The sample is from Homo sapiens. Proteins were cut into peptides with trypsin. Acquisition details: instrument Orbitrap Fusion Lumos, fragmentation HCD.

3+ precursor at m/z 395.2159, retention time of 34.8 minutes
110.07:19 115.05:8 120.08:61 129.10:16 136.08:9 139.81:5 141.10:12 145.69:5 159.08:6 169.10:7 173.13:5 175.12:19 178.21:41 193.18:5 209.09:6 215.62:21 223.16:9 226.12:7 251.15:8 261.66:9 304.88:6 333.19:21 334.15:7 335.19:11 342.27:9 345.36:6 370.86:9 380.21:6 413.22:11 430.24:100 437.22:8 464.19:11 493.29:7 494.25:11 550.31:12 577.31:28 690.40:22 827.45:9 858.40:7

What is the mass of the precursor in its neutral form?
1182.626 Da, from (m/z − 1.00728) × 3.

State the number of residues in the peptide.
Residues: 9.

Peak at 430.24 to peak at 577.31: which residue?
Delta = 147.07; match: phenylalanine (F) (residue mass 147.07).

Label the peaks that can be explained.
175.12 y(1) +R; 333.19 y(3) +AS; 430.24 y(4) +P; 215.62 y(4) 2+; 577.31 y(5) +F; 690.40 y(6) +I; 827.45 y(7) +H; 494.25 b(3) +NK[+114.0429]H; 413.22 y(4)-NH3; 141.10 internal PA-CO; 159.08 internal AS; 169.10 internal PA; 223.16 internal HI-CO; 251.15 internal HI; 380.21 internal K[+114.0429]H; 493.29 internal K[+114.0429]HI; 110.07 H immonium; 120.08 F immonium

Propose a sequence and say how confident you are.
NK[+114.0429]HIFPASR
Reliability: 99%

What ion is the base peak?
m/z 430.24 is y(4): the last 4 residues (PASR), charge 1+.

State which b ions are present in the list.
b3.